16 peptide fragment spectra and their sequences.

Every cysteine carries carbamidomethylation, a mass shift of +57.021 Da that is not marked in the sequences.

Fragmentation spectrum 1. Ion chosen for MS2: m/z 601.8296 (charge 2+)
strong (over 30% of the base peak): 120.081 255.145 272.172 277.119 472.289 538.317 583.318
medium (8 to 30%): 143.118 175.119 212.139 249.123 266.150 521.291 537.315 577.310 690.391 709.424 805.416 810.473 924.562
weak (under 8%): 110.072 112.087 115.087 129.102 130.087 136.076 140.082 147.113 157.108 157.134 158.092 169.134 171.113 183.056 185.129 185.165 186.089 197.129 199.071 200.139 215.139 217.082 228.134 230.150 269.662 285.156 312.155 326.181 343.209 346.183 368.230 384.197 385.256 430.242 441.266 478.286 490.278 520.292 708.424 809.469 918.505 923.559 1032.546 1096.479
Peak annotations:
175.119  y1
343.209  y3
490.278  y4
577.310  y5
690.391  y6
805.416  y7
918.505  y8
1032.546  y9
171.113  b2
285.156  b3
157.108  y1-18
158.092  y1-17
326.181  y3-17
143.118  a2
112.087  imm(R-17)
120.081  imm(F)
Rank 1: VANLDLSFPAR
Chance of being right: 0.98
Close rivals: nothing close
Mods: none | Explained intensity: 23% | Bond coverage: 8 of 10

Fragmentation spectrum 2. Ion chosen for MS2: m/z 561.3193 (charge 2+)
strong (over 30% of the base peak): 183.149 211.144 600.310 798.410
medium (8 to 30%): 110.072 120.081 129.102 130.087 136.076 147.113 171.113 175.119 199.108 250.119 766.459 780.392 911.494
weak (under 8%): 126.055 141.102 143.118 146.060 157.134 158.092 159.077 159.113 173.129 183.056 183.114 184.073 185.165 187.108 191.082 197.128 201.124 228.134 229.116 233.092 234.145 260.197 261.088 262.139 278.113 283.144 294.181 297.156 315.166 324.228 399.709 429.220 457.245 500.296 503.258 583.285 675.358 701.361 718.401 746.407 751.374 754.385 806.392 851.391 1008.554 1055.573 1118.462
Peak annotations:
175.119  y1
503.258  y4
600.310  y5
701.361  y6
798.410  y7
399.709  y7^2
911.494  y8
1008.554  y9
211.144  b2
324.228  b3
158.092  y1-17
583.285  y5-17
183.149  a2
171.113  internal PT-28
199.108  internal PT
297.156  internal PAQ
Rank 1: LPIPTPAQER
Chance of being right: 0.99
Close rivals: nothing close
Mods: none | Explained intensity: 53% | Bond coverage: 7 of 9

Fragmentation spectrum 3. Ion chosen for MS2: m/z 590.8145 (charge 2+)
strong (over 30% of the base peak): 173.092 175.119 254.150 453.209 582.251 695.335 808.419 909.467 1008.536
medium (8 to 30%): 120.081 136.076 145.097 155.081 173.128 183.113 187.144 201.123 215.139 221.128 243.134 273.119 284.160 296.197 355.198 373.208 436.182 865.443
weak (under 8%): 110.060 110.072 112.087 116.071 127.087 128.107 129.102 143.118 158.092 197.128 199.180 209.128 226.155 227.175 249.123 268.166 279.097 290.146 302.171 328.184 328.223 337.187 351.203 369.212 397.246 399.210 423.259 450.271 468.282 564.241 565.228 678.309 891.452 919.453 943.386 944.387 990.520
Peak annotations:
175.119  y1
290.146  y2
453.209  y3
582.251  y4
695.335  y5
808.419  y6
909.467  y7
1008.536  y8
173.092  b2
373.208  b4
158.092  y1-17
273.119  y2-17
436.182  y3-17
564.241  y4-18
565.228  y4-17
678.309  y5-17
891.452  y7-18
990.520  y8-18
155.081  b2-18
254.150  b3-18
355.198  b4-18
468.282  b5-18
145.097  a2
173.128  internal TV-28
183.113  internal TV-18
187.144  internal TL-28
197.128  internal TL-18
199.180  internal LL-28
201.123  internal TV
215.139  internal TL
227.175  internal LL
243.134  internal LE
279.097  internal YD
284.160  internal TVT-18
302.171  internal TVT
328.223  internal TLL
112.087  imm(R-17)
136.076  imm(Y)
Rank 1: ATVTLLEYDR
Chance of being right: 0.99
Close rivals: nothing close
Mods: none | Explained intensity: 85% | Bond coverage: 8 of 9

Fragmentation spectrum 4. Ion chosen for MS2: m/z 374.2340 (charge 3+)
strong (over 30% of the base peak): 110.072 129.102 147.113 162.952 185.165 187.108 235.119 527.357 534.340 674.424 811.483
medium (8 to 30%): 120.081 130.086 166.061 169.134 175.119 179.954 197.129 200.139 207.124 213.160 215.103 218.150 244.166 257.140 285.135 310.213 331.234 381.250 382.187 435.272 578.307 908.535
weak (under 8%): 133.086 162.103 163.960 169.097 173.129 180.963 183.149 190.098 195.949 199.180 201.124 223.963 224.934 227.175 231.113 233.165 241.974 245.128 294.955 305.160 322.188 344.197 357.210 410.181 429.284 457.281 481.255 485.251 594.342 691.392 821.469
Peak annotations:
147.113  y1
218.150  y2
331.234  y3
527.357  y5
674.424  y6
811.483  y7
908.535  y8
213.160  b2
310.213  b3
594.342  b5
691.392  b6
129.102  y1-18
130.086  y1-17
200.139  y2-18
201.124  y2-17
185.165  a2
169.134  internal PV-28
197.129  internal PV
207.124  internal PH-28
235.119  internal PH
245.128  internal FP
257.140  internal HF-28
285.135  internal HF
344.197  internal FPV
381.250  internal PVLA
382.187  internal PHF
457.281  internal FPVL
481.255  internal HFPV
578.307  internal PHFPV
110.072  imm(H)
120.081  imm(F)
Rank 1: VLPHFPVLAK
Chance of being right: 0.99
Close rivals: nothing close
Mods: none | Explained intensity: 67% | Bond coverage: 8 of 9

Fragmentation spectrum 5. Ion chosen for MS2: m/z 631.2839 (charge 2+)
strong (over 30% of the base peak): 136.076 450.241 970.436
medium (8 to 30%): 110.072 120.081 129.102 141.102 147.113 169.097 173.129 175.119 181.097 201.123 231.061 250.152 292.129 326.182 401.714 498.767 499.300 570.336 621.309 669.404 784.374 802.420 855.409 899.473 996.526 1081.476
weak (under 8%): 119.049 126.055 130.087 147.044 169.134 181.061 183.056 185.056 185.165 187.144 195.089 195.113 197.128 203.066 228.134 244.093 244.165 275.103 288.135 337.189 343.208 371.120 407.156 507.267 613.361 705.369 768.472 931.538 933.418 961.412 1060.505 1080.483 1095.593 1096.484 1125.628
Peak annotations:
175.119  y1
507.267  y4
621.309  y5
784.374  y6
855.409  y7
970.436  y8
292.129  b2
407.156  b3
1080.483  y9-18
1081.476  y9-17
275.103  b2-17
120.081  imm(F)
136.076  imm(Y)
Rank 1: YQDAYNNFAR
Chance of being right: 0.99
Close rivals: nothing close
Mods: none | Explained intensity: 34% | Bond coverage: 6 of 9

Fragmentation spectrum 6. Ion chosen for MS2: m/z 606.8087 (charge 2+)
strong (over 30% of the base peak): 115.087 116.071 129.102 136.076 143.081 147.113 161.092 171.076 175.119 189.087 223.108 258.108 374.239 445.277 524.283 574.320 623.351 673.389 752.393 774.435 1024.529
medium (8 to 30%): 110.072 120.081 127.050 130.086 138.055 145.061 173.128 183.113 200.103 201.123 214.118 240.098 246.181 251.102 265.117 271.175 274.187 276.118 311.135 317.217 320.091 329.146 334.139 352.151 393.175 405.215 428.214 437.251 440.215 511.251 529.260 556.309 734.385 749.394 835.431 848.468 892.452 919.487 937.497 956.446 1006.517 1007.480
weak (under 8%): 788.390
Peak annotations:
147.113  y1
246.181  y2
317.217  y3
374.239  y4
445.277  y5
574.320  y6
673.389  y7
774.435  y8
937.497  y9
1024.529  y10
189.087  b2
276.118  b3
129.102  y1-18
130.086  y1-17
556.309  y6-18
919.487  y9-18
1006.517  y10-18
171.076  b2-18
258.108  b3-18
161.092  a2
173.128  internal TV-28
183.113  internal TV-18
200.103  internal AGA
201.123  internal TV
223.108  internal SY-28
251.102  internal SY
265.117  internal YT
329.146  internal EAGA
334.139  internal SYT-18
352.151  internal SYT
136.076  imm(Y)
Rank 1: TSSYTVEAGAVK
Chance of being right: 0.99
Close rivals: nothing close
Mods: none | Explained intensity: 62% | Bond coverage: 10 of 11

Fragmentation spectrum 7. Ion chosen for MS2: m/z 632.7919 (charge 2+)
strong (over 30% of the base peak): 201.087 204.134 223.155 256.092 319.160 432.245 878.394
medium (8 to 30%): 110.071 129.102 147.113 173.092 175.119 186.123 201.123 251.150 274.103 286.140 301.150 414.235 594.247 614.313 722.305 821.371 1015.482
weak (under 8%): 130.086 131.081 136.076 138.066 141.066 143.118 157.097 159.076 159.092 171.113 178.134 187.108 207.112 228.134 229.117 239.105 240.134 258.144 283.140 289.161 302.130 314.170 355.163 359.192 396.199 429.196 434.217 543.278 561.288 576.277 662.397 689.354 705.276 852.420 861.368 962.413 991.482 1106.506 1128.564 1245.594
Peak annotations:
175.119  y1
434.217  y3
594.247  y4
722.305  y5
821.371  y6
878.394  y7
991.482  y8
1106.506  y9
159.076  b2
274.103  b3
543.278  b6
705.276  y5-17
861.368  y7-17
141.066  b2-18
256.092  b3-18
131.081  a2
286.140  internal DIG
Rank 1: ASDIGVQCCVR
Chance of being right: 0.99
Close rivals: nothing close
Mods: only the fixed ones | Explained intensity: 26% | Bond coverage: 8 of 10

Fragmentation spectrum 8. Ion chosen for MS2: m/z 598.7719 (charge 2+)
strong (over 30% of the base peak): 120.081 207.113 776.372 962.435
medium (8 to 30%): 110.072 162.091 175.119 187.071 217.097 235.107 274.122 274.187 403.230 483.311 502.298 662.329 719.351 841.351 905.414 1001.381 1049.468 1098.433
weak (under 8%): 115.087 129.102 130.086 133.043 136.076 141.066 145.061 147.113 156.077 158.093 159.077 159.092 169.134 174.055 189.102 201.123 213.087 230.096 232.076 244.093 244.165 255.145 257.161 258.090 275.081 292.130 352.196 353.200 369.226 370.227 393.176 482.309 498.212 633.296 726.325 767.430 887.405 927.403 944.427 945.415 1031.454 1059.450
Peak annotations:
175.119  y1
274.187  y2
403.230  y3
502.298  y4
662.329  y5
719.351  y6
776.372  y7
905.414  y8
962.435  y9
1049.468  y10
235.107  b2
292.130  b3
158.093  y1-17
257.161  y2-17
887.405  y8-18
944.427  y9-18
945.415  y9-17
1031.454  y10-18
217.097  b2-18
274.122  b3-18
207.113  a2
145.061  internal SG
159.077  internal GE-28
187.071  internal GE
244.093  internal GEG
275.081  internal GGC
120.081  imm(F)
133.043  imm(C(cam))
Rank 1: FSGEGGCVEVR
Chance of being right: 0.99
Close rivals: nothing close
Mods: only the fixed ones | Explained intensity: 68% | Bond coverage: 10 of 10

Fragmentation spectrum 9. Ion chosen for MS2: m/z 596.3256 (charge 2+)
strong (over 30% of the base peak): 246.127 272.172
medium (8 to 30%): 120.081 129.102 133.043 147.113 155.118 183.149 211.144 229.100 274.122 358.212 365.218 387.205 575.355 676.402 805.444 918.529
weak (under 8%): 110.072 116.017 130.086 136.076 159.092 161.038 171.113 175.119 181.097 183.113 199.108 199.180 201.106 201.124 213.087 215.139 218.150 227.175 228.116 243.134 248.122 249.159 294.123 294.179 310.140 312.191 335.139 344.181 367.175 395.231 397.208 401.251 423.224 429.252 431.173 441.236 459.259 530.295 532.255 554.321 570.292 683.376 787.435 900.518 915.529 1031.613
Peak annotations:
147.113  y1
218.150  y2
365.218  y3
575.355  y5
676.402  y6
805.444  y7
918.529  y8
1031.613  y9
274.122  b2
387.205  b3
129.102  y1-18
130.086  y1-17
201.124  y2-17
787.435  y7-18
900.518  y8-18
133.043  a1
246.127  a2
171.113  internal TP-28
181.097  internal TP-18
183.149  internal PI-28
199.108  internal TP
199.180  internal LL-28
211.144  internal PI
215.139  internal LE-28
227.175  internal LL
243.134  internal LE
294.179  internal TPI-18
312.191  internal TPI
344.181  internal LET
358.212  internal PIF
429.252  internal PIFA
441.236  internal LETP
459.259  internal TPIF
120.081  imm(F)
Rank 1: CLLETPIFAK
Chance of being right: 0.99
Close rivals: nothing close
Mods: only the fixed ones | Explained intensity: 70% | Bond coverage: 8 of 9

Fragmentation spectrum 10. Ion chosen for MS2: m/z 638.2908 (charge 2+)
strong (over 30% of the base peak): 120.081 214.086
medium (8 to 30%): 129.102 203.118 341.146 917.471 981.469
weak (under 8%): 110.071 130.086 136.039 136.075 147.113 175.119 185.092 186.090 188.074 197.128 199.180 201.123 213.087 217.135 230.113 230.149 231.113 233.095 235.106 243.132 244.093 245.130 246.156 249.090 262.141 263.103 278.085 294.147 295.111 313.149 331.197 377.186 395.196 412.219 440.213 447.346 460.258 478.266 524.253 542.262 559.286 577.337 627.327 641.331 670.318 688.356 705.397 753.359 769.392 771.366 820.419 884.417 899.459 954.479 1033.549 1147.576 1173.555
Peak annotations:
147.113  y1
294.147  y2
395.196  y3
542.262  y4
641.331  y5
769.392  y6
884.417  y7
981.469  y8
295.111  b2
129.102  y1-18
130.086  y1-17
230.149  y2-64
331.197  y3-64
377.186  y3-18
478.266  y4-64
524.253  y4-18
577.337  y5-64
705.397  y6-64
820.419  y7-64
917.471  y8-64
231.113  b2-64
670.318  b6-64
341.146  internal PDQ
440.213  internal PDQV
120.081  imm(F)
Rank 1: FM[+15.9949]PDQVFTM[+15.9949]K
Chance of being right: 0.99
Close rivals: nothing close
Mods: oxidation on M2 and oxidation on M9 | Explained intensity: 46% | Bond coverage: 8 of 9

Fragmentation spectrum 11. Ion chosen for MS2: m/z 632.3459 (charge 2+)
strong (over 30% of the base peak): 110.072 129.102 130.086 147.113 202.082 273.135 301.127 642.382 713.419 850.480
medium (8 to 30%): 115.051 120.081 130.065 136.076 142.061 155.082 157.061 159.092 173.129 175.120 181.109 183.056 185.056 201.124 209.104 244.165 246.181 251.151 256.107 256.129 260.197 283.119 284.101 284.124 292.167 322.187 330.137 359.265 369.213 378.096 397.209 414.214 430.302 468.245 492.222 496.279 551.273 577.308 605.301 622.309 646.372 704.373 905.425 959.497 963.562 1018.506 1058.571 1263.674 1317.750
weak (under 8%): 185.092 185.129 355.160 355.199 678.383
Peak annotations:
147.113  y1
246.181  y2
359.265  y3
430.302  y4
642.382  y6
713.419  y7
850.480  y8
963.562  y9
301.127  b2
414.214  b3
551.273  b4
622.309  b5
905.425  b8
1018.506  b9
129.102  y1-18
130.086  y1-17
283.119  b2-18
284.101  b2-17
273.135  a2
181.109  internal HA-28
185.129  internal AL
209.104  internal HA
251.151  internal IH
284.124  internal APD
322.187  internal IHA
355.160  internal APDA
397.209  internal PDAL
496.279  internal PDALV
110.072  imm(H)
159.092  imm(W)
Rank 1: NWIHAPDALVK
Chance of being right: 0.99
Close rivals: nothing close
Mods: none | Explained intensity: 66% | Bond coverage: 8 of 10

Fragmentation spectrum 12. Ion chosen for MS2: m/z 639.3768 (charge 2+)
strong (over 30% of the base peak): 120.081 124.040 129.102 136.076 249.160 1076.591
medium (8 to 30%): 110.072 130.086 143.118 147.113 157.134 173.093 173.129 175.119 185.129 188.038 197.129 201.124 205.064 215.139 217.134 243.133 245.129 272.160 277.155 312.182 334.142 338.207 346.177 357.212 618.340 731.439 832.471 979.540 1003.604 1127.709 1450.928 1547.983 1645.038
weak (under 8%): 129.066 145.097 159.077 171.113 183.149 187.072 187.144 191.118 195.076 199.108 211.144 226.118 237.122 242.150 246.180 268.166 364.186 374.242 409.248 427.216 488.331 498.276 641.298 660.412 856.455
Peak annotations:
147.113  y1
246.180  y2
374.242  y3
277.155  b2
364.186  b3
129.102  y1-18
130.086  y1-17
357.212  y3-17
346.177  b3-18
249.160  a2
272.160  internal LSA
136.076  imm(Y)
Rank 1: YLSALATALQVK
Chance of being right: 0.90
Close rivals: nothing close
Mods: none | Explained intensity: 30% | Bond coverage: 5 of 11

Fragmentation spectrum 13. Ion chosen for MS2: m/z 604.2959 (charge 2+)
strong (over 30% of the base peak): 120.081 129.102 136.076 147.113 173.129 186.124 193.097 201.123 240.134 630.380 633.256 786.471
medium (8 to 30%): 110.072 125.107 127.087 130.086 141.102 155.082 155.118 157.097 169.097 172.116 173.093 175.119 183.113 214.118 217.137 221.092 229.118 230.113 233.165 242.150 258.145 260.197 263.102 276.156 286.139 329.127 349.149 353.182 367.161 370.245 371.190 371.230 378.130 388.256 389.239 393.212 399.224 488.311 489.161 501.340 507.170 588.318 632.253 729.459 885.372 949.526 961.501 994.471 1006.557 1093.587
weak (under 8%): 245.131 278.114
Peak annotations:
147.113  y1
276.156  y2
389.239  y3
488.311  y4
994.471  y8
214.118  b2
129.102  y1-18
130.086  y1-17
258.145  y2-18
371.230  y3-18
186.124  a2
378.130  internal DFD
507.170  internal EDFD
120.081  imm(F)
Rank 1: NVEDFDVLEK
Chance of being right: 0.99
Close rivals: nothing close
Mods: none | Explained intensity: 27% | Bond coverage: 5 of 9 | Taxon: Spodoptera frugiperda

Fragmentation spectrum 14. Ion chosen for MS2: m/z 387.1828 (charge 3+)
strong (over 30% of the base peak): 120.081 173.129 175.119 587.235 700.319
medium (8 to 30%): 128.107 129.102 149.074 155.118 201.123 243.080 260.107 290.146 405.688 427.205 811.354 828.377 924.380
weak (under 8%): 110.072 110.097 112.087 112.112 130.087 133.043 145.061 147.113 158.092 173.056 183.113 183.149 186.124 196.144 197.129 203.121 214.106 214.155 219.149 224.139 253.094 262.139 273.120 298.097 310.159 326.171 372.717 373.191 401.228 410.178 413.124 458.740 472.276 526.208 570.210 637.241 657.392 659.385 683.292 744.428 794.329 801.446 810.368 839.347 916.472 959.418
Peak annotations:
175.119  y1
290.146  y2
427.205  y3
214.106  y3^2
587.235  y4
700.319  y5
828.377  y6
959.418  y7
201.123  b2
158.092  y1-17
273.120  y2-17
410.178  y3-17
570.210  y4-17
683.292  y5-17
810.368  y6-18
811.354  y6-17
405.688  y6-18^2
183.113  b2-18
173.129  a2
253.094  internal HD
260.107  internal MQ
298.097  internal CH
373.191  internal MQL
413.124  internal CHD
526.208  internal LCHD
110.072  imm(H)
112.087  imm(R-17)
133.043  imm(C(cam))
Rank 1: TVMQLCHDR
Chance of being right: 0.99
Close rivals: nothing close
Mods: only the fixed ones | Explained intensity: 66% | Bond coverage: 7 of 8

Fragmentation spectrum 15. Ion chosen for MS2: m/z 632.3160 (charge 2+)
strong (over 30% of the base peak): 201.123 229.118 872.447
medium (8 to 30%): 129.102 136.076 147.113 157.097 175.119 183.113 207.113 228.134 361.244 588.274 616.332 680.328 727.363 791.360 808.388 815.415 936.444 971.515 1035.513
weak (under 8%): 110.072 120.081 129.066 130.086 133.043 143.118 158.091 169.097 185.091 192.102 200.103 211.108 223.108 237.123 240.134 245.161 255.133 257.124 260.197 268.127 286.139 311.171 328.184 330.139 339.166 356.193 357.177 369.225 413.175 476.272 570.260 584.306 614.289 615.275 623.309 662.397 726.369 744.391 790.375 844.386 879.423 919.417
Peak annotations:
147.113  y1
260.197  y2
361.244  y3
476.272  y4
623.309  y5
680.328  y6
808.388  y7
879.423  y8
936.444  y9
1035.513  y10
229.118  b2
328.184  b3
584.306  b6
129.102  y1-18
130.086  y1-17
616.332  y6-64
744.391  y7-64
790.375  y7-18
791.360  y7-17
872.447  y9-64
919.417  y9-17
971.515  y10-64
211.108  b2-18
201.123  a2
129.066  internal GA
157.097  internal VG
200.103  internal AQ
228.134  internal VGA
257.124  internal GAQ
268.127  internal EVG-18
286.139  internal EVG
356.193  internal VGAQ
357.177  internal EVGA
Rank 1: VEVGAQGM[+15.9949]DTLK
Chance of being right: 0.99
Close rivals: nothing close
Mods: oxidation on M8 | Explained intensity: 72% | Bond coverage: 10 of 11

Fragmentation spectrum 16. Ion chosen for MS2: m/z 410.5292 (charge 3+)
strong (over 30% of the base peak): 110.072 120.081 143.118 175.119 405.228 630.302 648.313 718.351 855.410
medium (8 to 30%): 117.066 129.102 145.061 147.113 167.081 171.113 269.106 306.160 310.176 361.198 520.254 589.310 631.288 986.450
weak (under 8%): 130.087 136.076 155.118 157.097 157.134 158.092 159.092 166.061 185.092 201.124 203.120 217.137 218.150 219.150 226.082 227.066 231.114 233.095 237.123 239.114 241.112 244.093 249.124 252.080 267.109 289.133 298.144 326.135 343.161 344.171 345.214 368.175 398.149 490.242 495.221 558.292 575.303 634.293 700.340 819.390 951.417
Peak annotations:
175.119  y1
361.198  y2
490.242  y3
589.310  y4
718.351  y5
855.410  y6
986.450  y7
145.061  b2
158.092  y1-17
344.171  y2-17
700.340  y5-18
117.066  a2
368.175  internal VMH
398.149  internal MHE
495.221  internal HEVE
110.072  imm(H)
159.092  imm(W)
Rank 1: SGVMHEVEWR
Chance of being right: 0.99
Close rivals: nothing close
Mods: none | Explained intensity: 32% | Bond coverage: 8 of 9

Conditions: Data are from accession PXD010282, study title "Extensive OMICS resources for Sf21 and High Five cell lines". The study covers Spodoptera frugiperda and Trichoplusia ni. Protease: trypsin. Peaks come from MaxQuant's processed lists, in which most multiply charged fragments are given as 1+.